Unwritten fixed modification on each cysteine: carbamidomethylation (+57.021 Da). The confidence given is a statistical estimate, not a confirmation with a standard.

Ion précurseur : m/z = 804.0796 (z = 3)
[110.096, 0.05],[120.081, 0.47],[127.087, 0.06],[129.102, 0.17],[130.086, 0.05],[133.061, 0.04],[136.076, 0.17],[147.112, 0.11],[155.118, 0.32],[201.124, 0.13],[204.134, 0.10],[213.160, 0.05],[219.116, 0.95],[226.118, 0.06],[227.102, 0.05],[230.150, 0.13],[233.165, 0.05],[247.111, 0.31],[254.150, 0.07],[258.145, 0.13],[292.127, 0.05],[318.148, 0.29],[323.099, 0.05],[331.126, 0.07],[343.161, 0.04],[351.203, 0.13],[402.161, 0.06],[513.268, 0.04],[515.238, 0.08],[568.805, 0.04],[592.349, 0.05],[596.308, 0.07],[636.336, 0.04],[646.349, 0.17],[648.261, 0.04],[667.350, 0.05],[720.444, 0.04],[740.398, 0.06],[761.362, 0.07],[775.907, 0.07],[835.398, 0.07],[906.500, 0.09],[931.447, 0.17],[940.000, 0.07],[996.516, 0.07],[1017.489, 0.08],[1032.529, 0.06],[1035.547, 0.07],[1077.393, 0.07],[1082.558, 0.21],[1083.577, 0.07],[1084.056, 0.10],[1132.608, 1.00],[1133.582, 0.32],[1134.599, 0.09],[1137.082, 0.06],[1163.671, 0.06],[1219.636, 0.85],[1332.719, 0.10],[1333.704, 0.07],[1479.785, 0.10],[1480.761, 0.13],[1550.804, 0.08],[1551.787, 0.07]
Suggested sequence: M[+15.9949]VATNDIVAFLSPEGEKLQFGK (confidence 99%)
Elemental formula: C108H172N26O34S | Calculated mass: 2409.2250 Da | Matched intensity: 71% | Cleavages seen: 17 of 21 | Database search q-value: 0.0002 | Protein: Dynein heavy chain at 16F (Dhc16F, Q9VWZ3) | Observed mass: 2409.217 Da
Annotation: 147.112 [y1 +K]; 204.134 [y2 +G]; 351.203 [y3 +F]; 592.349 [y5 +LQ]; 720.444 [y6 +K]; 906.500 [y8 +GE]; 1035.547 [y9 +E]; 1132.608 [y10 +P]; 1219.636 [y11 +S]; 1332.719 [y12 +L]; 1479.785 [y13 +F]; 740.398 [y13++]; 1550.804 [y14 +A]; 775.907 [y14++]; 996.516 [y18++]; 1082.558 [y20++ +AT]; 247.111 [b2 +M[+15.9949]V]; 318.148 [b3 +A]; 648.261 [b6 +TND]; 761.362 [b7 +I]; 931.447 [b9 +VA]; 129.102 [y1-H2O]; 130.086 [y1-NH3]; 254.150 [b3-CH4SO]; 515.238 [b5-H2O]; 219.116 [a2]; 201.124 [int LS]; 213.160 [int IV]; 227.102 [int PE]; 230.150 [int EK-CO]; 258.145 [int EK]; 331.126 [int TND]; 343.161 [int NDI]; 402.161 [int ATND]; 120.081 [imm(F)]

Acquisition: Organism of origin: Drosophila melanogaster. Enzymatic digestion was performed using trypsin. The experiment used Q Exactive as its mass spectrometer.